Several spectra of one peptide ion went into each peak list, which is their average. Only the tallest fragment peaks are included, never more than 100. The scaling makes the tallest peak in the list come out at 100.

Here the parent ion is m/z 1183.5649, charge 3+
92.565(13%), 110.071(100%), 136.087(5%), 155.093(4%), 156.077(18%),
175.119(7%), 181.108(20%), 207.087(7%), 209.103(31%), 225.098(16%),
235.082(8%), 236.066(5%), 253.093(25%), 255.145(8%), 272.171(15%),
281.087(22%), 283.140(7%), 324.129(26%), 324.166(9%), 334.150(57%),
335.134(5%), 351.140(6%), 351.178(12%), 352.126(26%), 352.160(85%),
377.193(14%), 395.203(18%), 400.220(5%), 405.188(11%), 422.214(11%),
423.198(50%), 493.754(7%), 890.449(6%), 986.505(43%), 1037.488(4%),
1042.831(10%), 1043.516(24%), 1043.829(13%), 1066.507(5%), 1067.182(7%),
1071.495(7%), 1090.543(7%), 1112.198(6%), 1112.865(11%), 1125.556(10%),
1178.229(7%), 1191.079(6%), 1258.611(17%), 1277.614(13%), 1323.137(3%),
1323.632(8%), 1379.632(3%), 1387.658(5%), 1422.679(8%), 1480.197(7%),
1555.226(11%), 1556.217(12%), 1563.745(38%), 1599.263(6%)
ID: VN(+0.98)HAPANAQEHEAARPSPQHQYQPPYASAQPR (0.90)
Modifications: deamidation on N2; Chemical formula: C153H226N50O49; Explained intensity: 71%; Backbone bonds with an ion: 11 of 31; Protein match: Cell division protein ZipA (zipA, P77173); Protein positions: 71-102; Residues the ladder does not order: V1-N2, P5-N7, A8-Q9, H11-E12, A13-Q21, Y22-Q23, P24-Q30
Matched peaks: 110.071 H immonium | 352.160 b3 | 334.150 b3-H2O | 423.198 b4 | 986.505 y9 | 1563.745 y28++ | 209.103 internal HA | 324.129 internal N(+0.98)HA | 253.093 internal N(+0.98)H | 181.108 internal HA-CO | 395.203 a4 | 1258.611 y22++ | 225.098 internal N(+0.98)H-CO | 272.171 y2 | 377.193 internal HAPA | 1277.614 y11 | 405.188 b4-H2O | 1555.226 y28-NH3++ | 1125.556 y20++ | 324.166 a3 | 1422.679 y25++ | 1323.632 y23++ 13C | 255.145 y2-NH3 | 283.140 internal PAN | 493.754 y9++ | 175.119 y1 | 1112.198 y30+++ | 1599.263 y29++ | 335.134 b3-NH3 | 1066.507 y29+++ | 1323.137 y23++

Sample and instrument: Derived from Escherichia coli. Fragmentation = HCD.